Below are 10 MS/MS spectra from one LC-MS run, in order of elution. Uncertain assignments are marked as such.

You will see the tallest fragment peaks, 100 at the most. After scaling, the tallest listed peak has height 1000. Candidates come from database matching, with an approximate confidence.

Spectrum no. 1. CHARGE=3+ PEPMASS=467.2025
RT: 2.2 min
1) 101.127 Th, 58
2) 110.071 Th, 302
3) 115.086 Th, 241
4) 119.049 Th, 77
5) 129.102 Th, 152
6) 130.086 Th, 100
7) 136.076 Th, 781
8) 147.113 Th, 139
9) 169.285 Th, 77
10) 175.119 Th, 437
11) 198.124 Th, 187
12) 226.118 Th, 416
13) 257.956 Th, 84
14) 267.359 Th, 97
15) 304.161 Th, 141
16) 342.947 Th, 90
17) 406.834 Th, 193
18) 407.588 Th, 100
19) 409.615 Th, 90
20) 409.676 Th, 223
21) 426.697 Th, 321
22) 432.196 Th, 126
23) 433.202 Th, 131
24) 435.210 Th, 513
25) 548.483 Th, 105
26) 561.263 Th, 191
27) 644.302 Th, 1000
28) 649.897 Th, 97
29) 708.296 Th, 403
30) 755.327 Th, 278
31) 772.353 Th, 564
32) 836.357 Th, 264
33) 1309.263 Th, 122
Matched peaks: no ion series assigned
Possible identities: no confident match

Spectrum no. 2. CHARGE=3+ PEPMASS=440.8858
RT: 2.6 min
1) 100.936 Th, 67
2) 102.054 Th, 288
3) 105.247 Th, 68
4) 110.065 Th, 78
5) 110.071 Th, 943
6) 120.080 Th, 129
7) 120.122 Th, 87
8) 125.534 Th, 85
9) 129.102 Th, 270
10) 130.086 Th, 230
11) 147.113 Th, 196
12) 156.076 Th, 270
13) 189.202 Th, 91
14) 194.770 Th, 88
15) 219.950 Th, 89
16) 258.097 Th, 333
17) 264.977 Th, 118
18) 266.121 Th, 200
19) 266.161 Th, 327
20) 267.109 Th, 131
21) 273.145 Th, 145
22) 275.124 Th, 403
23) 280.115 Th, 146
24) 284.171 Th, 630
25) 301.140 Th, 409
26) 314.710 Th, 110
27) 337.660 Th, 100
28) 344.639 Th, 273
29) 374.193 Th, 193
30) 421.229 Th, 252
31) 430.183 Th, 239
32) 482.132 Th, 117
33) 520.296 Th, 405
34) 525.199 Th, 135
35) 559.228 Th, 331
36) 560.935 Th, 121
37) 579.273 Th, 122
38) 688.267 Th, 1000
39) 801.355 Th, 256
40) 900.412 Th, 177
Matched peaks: no ion series assigned
Possible identities: no peptide assigned

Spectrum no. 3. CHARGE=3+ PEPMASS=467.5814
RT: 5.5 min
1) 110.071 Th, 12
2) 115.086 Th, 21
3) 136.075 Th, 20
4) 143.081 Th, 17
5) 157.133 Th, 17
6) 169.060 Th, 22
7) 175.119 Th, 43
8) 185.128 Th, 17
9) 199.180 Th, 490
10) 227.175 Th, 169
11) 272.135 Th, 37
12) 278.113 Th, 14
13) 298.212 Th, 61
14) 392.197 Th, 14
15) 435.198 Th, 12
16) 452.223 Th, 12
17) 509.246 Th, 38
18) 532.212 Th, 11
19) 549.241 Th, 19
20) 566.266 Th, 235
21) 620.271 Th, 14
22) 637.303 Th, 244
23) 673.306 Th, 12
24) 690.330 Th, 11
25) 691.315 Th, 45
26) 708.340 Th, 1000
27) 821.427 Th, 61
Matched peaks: no ion series assigned
Possible identities: unassigned

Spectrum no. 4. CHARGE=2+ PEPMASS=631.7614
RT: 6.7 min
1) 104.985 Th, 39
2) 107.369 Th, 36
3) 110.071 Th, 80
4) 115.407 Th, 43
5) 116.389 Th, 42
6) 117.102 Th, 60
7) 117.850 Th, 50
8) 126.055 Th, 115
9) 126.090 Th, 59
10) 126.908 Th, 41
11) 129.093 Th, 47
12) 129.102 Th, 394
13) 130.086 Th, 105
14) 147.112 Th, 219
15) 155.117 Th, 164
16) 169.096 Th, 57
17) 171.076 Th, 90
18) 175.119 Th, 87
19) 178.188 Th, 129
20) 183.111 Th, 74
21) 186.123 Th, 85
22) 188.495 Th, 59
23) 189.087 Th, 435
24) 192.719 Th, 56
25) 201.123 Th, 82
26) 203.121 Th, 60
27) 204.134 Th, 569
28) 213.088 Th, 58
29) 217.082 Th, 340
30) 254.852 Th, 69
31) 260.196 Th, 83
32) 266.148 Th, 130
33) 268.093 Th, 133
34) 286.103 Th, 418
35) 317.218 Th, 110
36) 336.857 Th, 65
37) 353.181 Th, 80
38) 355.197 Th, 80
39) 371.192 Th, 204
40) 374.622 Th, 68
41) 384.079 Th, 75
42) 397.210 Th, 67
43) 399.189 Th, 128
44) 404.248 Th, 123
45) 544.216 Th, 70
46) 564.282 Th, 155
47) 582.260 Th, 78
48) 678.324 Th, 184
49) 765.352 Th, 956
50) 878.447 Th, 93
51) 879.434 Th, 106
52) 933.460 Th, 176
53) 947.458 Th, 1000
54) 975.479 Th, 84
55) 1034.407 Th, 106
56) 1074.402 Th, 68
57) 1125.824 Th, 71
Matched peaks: no ion series assigned
Possible identities: no reliable match

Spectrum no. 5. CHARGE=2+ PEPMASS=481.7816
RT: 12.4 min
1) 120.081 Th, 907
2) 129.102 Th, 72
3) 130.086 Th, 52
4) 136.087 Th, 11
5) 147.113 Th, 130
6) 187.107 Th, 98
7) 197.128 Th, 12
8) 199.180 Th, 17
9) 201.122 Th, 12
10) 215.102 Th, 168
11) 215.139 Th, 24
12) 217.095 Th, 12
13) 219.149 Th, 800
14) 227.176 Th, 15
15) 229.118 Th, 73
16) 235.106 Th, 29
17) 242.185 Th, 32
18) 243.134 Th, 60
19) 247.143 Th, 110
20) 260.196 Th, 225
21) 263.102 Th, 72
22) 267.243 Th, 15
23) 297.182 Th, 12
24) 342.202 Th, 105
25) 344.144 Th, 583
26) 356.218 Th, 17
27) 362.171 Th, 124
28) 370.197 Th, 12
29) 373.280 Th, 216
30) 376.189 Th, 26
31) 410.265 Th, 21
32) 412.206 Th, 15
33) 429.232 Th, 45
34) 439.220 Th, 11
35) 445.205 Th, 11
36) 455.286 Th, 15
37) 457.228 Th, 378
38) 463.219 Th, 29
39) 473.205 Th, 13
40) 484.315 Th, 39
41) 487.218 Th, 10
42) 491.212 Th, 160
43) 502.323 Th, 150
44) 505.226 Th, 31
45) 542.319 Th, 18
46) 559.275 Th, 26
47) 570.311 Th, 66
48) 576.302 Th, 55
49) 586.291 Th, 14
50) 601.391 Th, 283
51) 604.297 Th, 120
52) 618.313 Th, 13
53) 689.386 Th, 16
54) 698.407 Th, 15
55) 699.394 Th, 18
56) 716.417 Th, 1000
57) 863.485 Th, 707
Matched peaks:
mz,ion
120.08,imm. F
601.39,y5
260.20,y2
373.28,y3
147.11,y1
362.17,b3
342.20,internal DLI
129.10,y1-18
263.10,b2
130.09,y1-17
242.19,y2-18
235.11,a2
455.29,internal DLII
Possible identities:
1. DFVDLIIK, 0.60
2. none of these, 0.40

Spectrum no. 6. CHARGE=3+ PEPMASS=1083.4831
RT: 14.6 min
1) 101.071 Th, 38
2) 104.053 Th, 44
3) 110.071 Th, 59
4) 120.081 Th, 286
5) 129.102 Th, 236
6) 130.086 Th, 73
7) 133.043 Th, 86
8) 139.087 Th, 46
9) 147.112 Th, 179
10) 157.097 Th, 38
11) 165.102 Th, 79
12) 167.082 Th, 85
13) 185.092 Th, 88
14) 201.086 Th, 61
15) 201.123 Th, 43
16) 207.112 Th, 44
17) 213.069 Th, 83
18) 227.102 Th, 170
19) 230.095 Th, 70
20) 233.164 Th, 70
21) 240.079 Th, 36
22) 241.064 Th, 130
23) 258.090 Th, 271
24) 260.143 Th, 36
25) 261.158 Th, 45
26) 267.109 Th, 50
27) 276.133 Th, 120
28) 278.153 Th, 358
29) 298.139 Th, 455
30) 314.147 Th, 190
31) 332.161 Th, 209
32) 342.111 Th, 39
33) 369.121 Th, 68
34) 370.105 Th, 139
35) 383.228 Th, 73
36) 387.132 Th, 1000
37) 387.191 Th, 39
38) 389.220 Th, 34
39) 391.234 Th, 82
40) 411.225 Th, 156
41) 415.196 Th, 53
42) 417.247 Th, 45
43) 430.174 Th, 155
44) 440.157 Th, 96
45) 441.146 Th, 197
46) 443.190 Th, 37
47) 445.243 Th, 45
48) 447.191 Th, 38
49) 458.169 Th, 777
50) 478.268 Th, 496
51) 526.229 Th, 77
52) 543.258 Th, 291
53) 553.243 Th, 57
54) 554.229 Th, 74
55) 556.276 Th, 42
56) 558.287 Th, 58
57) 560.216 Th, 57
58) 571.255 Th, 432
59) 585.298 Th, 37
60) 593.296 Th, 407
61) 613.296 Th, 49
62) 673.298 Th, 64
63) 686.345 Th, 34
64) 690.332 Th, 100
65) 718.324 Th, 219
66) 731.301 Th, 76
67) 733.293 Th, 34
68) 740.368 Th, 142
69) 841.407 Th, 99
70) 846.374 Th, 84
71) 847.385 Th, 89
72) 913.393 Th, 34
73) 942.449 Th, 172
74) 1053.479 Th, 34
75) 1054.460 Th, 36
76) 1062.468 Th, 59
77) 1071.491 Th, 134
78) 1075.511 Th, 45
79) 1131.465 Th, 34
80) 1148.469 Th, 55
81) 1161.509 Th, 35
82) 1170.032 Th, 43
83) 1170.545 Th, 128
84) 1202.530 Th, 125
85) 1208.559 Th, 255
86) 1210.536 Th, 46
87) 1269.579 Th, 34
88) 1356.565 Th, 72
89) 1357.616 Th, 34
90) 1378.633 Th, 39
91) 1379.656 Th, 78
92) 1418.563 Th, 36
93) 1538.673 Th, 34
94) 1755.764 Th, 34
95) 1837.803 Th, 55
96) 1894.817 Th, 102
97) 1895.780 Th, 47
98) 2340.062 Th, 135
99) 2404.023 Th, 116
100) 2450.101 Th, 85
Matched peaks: no ion series assigned
Possible identities: none found

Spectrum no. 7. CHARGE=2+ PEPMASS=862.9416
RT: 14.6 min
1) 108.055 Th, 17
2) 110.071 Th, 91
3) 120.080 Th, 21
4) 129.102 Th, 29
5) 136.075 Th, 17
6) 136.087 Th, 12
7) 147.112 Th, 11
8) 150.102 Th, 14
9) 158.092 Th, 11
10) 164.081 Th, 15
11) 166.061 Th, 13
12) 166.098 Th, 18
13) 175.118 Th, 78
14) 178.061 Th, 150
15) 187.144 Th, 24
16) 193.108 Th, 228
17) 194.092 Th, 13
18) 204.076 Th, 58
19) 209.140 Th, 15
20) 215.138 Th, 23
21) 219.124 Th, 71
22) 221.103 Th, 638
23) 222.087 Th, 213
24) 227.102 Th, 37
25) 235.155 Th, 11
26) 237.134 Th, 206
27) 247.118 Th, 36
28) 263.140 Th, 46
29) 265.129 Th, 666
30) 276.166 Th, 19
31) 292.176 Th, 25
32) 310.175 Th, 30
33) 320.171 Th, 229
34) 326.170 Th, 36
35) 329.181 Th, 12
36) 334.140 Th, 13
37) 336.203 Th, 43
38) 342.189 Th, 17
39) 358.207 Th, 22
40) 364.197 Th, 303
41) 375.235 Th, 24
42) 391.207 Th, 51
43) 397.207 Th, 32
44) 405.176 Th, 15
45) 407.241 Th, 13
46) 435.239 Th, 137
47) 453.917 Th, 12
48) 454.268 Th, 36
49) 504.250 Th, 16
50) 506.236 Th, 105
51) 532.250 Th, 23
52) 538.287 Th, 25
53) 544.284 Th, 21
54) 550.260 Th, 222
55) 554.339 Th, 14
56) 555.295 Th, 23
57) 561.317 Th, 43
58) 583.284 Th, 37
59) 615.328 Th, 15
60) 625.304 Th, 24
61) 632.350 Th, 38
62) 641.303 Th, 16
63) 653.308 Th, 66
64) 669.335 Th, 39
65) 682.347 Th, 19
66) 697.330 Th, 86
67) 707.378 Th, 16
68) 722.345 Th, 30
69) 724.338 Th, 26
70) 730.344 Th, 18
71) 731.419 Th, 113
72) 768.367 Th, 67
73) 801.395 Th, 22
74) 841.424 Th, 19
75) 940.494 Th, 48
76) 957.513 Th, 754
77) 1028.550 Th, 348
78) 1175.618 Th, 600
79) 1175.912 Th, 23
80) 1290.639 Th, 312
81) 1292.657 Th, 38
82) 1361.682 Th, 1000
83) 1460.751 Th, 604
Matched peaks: no ion series assigned
Possible identities: no peptide assigned

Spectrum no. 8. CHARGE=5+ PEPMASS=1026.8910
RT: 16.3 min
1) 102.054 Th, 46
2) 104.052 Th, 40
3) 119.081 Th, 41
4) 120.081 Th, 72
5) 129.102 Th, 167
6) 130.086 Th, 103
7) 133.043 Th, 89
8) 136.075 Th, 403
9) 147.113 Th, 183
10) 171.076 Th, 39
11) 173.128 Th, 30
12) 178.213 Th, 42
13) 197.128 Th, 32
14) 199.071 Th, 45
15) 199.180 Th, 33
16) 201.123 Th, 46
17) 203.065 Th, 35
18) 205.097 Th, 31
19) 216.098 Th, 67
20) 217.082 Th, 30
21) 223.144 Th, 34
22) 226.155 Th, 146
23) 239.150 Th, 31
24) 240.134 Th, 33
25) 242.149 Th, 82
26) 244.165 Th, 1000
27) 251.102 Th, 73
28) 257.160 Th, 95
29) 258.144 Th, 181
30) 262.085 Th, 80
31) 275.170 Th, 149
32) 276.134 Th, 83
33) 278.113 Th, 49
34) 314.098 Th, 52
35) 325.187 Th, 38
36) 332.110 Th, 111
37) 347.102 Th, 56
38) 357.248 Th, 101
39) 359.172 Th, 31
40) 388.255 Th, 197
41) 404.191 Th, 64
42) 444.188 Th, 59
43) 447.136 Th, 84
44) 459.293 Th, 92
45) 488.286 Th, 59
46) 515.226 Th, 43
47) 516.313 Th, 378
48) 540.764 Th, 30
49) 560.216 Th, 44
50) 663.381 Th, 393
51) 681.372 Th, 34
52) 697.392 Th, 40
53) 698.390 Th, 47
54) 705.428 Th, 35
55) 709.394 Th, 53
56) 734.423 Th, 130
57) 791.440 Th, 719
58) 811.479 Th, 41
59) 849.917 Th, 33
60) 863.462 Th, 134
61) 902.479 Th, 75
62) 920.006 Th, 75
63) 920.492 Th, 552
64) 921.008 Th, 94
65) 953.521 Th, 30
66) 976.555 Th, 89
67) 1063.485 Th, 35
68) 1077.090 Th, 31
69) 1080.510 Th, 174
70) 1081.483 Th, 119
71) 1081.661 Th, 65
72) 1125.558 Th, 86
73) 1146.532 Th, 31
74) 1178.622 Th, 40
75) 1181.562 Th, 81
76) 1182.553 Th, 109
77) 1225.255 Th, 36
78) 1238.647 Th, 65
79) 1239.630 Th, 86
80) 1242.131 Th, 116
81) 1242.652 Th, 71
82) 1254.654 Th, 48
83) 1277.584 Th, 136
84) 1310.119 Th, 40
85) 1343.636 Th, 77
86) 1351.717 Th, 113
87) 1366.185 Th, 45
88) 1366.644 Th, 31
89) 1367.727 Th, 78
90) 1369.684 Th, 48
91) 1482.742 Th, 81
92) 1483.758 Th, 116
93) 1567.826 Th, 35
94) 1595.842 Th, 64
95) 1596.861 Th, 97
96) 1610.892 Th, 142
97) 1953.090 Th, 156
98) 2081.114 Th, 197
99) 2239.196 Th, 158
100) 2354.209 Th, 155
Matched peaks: no ion series assigned
Possible identities: no peptide assigned

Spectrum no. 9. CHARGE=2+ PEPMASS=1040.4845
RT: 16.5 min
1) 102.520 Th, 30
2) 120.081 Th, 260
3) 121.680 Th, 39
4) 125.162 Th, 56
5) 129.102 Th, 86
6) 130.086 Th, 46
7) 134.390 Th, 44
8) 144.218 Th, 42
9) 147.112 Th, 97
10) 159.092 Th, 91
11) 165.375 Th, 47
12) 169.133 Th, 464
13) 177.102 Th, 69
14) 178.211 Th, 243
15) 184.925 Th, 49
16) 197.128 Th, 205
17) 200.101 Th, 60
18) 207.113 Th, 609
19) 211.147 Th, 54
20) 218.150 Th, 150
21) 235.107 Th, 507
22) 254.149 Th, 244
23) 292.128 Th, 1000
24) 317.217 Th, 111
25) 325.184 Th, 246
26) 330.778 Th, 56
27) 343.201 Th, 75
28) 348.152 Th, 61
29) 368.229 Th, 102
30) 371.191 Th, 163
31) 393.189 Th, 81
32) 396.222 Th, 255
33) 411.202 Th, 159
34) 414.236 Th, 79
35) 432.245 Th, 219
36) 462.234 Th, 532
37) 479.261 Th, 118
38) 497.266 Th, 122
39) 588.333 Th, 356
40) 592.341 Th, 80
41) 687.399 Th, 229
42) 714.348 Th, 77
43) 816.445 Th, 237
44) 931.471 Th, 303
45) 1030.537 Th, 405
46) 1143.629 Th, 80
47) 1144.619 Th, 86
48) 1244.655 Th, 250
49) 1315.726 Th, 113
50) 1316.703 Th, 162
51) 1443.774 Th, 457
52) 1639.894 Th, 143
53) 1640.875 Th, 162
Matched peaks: no ion series assigned
Possible identities: unidentified

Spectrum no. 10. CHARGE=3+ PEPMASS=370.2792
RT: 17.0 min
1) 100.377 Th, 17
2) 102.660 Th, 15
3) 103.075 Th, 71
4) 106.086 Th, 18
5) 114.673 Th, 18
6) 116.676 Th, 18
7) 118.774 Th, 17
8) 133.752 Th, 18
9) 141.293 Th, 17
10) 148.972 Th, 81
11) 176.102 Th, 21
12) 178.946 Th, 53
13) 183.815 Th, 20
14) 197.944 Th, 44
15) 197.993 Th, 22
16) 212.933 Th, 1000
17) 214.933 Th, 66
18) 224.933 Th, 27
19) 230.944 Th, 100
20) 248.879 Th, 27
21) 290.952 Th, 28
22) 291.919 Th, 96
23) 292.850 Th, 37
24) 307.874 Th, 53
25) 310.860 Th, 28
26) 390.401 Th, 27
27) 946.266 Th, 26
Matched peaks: no ion series assigned
Possible identities: unassigned

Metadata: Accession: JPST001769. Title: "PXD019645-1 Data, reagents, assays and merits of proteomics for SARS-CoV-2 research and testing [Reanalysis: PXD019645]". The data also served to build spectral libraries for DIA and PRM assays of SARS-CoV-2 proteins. The protease used was trypsin. The spectra were recorded on Orbitrap Fusion Lumos.